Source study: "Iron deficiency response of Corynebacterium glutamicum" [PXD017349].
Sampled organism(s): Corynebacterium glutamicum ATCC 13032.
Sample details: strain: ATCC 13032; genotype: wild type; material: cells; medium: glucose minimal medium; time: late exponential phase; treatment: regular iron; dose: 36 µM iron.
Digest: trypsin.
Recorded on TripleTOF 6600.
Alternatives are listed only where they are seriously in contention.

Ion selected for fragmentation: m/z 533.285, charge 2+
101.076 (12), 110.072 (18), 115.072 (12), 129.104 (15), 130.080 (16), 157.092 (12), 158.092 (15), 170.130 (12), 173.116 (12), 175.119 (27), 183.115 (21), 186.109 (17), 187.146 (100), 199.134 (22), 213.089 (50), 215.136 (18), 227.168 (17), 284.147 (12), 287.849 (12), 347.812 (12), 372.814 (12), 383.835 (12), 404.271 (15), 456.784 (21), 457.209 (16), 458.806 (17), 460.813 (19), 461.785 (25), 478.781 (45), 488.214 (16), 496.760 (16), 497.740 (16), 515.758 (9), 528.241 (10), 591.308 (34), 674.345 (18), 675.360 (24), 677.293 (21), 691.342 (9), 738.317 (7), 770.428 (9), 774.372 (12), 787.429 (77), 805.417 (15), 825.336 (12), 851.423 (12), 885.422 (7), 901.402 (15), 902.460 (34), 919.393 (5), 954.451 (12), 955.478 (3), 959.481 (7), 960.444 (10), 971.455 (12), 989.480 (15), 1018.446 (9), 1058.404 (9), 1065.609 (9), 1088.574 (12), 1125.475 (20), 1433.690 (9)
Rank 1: TILM[Oxidation]SESLR, strong, 95%
PTMs: oxidation on M4
Elemental formula: C44H80N12O16S
Calculated mass: 1064.5536 Da
Cleavages seen: 4 of 8
Protein: Succinate dehydrogenase/fumarate reductase, flavoprotein subunits (Cgl0371, Q8NTD6)
Protein's organism: Corynebacterium glutamicum
Peak identities:
101.076 12 ?
110.072 18 ?
115.072 12 ?
129.104 15 ?
130.080 16 ?
157.092 12 ?
158.092 15 y1-NH3
170.130 12 ?
173.116 12 ?
175.119 27 y1
183.115 21 ?
186.109 17 ?
187.146 100 a2
199.134 22 ?
213.089 50 ?
215.136 18 b2
227.168 17 ?
284.147 12 ?
287.849 12 ?
347.812 12 ?
372.814 12 ?
383.835 12 ?
404.271 15 ?
456.784 21 ?
457.209 16 ?
458.806 17 ?
460.813 19 ?
461.785 25 ?
478.781 45 ?
488.214 16 ?
496.760 16 ?
497.740 16 ?
515.758 9 ?
528.241 10 ?
591.308 34 y5
674.345 18 y6-CH4SO
675.360 24 ?
677.293 21 ?
691.342 9 b6
738.317 7 ?
770.428 9 ?
774.372 12 ?
787.429 77 y7-CH4SO
805.417 15 ?
825.336 12 ?
851.423 12 y7
885.422 7 ?
901.402 15 ?
902.460 34 ?
919.393 5 ?
954.451 12 ?
955.478 3 ?
959.481 7 ?
960.444 10 ?
971.455 12 ?
989.480 15 ?
1018.446 9 ?
1058.404 9 ?
1065.609 9 ?
1088.574 12 ?
1125.475 20 ?
1433.690 9 ?